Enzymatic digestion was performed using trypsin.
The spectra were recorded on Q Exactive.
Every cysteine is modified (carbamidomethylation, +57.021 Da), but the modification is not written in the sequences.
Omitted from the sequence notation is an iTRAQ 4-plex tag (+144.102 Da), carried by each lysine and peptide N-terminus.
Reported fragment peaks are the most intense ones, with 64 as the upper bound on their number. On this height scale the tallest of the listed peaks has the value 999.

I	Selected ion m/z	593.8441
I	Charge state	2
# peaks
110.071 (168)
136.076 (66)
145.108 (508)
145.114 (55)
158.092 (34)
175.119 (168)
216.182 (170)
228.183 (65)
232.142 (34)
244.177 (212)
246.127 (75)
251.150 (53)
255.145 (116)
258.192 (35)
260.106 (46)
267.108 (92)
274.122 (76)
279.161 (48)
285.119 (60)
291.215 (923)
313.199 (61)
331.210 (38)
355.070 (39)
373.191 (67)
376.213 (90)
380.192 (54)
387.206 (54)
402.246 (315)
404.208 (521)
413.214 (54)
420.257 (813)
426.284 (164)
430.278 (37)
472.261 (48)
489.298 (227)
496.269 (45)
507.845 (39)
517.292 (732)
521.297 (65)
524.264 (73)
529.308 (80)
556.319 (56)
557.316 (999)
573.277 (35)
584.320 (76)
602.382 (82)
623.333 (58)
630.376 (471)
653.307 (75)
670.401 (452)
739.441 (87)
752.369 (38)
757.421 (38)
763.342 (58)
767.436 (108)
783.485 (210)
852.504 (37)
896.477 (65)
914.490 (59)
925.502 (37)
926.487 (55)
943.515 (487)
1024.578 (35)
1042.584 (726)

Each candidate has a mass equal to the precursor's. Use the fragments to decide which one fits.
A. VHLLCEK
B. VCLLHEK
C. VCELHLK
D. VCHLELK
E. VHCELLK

Option B: VCLLHEK. Compare the matched b and y ions: 7 for A, 13 for B, 7 for C, 7 for D and 5 for E.

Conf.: 99%
Peak identities:
- 291.215: y1
- 420.257: y2
- 557.316: y3
- 670.401: y4
- 783.485: y5
- 943.515: y6
- 472.261: y6^2
- 244.177: b1
- 404.208: b2
- 517.292: b3
- 630.376: b4
- 767.436: b5
- 896.477: b6
- 402.246: y2-H2O
- 925.502: y6-H2O
- 926.487: y6-NH3
- 216.182: a1
- 376.213: a2
- 489.298: a3
- 602.382: a4
- 739.441: a5
- 246.127: CL-CO internal
- 251.150: LH internal
- 267.108: HE internal
- 274.122: CL internal
- 380.192: LHE internal
- 387.206: CLL internal
- 524.264: CLLH internal
- 110.071: immonium H
- 145.108: cleaved tag